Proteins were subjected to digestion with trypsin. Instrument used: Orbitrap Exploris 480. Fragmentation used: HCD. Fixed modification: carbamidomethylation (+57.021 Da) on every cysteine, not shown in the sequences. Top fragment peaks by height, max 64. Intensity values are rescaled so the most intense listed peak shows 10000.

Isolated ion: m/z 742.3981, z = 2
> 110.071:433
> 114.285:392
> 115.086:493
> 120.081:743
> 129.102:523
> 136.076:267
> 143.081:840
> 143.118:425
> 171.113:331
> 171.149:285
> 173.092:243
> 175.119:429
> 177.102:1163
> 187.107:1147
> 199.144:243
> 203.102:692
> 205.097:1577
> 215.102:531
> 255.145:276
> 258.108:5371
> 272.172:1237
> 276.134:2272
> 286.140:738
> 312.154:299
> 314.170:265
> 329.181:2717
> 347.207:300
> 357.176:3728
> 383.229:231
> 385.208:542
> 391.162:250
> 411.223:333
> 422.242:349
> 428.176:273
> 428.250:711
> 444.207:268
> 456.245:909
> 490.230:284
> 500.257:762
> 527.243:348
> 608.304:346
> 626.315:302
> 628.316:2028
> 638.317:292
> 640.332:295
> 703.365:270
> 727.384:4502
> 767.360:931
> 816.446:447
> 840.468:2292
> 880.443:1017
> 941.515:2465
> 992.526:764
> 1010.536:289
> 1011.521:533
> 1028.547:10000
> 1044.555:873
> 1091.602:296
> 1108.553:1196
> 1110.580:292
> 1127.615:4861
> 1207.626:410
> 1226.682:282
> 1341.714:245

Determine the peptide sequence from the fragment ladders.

In neutral form, the 2+ precursor at m/z 742.3981 has a mass of 1482.782 Da.

y ladder from the C-terminus, baseline water + proton = 19.018:
y1 175.119: +156.101 = R
y2 272.172: +97.053 = P
y4 500.257: +228.085 = a mass that would fit M + P, or N + N
y5 628.316: +128.059 = Q
y6 727.384: +99.068 = V
y7 840.468: +113.084 = L/I
y8 941.515: +101.047 = T
y9 1028.547: +87.032 = S
y10 1127.615: +99.068 = V
y11 1226.682: +99.067 = V
y12 1341.714: +115.032 = D
The last y ion falls 142.07 short of MH+, which corresponds to possibly A + A

b ladder (N-terminus first), start = proton (1.007):
b2 143.081: +142.074 = possibly A + A
b3 258.108: +115.027 = D
b4 357.176: +99.068 = V
b5 456.245: +99.069 = V

From these steps alone: [142.074]DVVSTLVQ[228.085]PR. Mass does not tell L from I, so L stands for either.

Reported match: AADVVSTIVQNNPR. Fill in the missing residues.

- AA: calculated 142.074, observed 142.074
- NN: calculated 228.086, observed 228.085
Whole peptide: calculated 1482.779 Da, measured 1482.782.

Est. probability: 99%
Fragment assignments: 115.086 = a2; 143.081 = b2; 171.149 = VV-CO internal; 175.119 = y1; 187.107 = VS internal; 199.144 = VV internal; 215.102 = DV internal; 255.145 = y2-NH3; 258.108 = b3; 272.172 = y2; 286.140 = ADV internal; 314.170 = DVV internal; 329.181 = a4; 357.176 = b4; 385.208 = ADVV internal; 428.250 = a5; 456.245 = b5; 500.257 = y4; 626.315 = b7-H2O; 628.316 = y5; 727.384 = y6; 840.468 = y7; 941.515 = y8; 1010.536 = y9-H2O; 1011.521 = y9-NH3; 1028.547 = y9; 1110.580 = y10-NH3; 1127.615 = y10; 1226.682 = y11; 1341.714 = y12
Another precursor seems to contribute: GFAVDIIETDM(ox)KK (2+), giving 205.097 = b2; 276.134 = b3; 422.242 = y3; 490.230 = b5; 638.317 = y5; 767.360 = y6; 880.443 = y7; 1108.553 = y9; 1207.626 = y10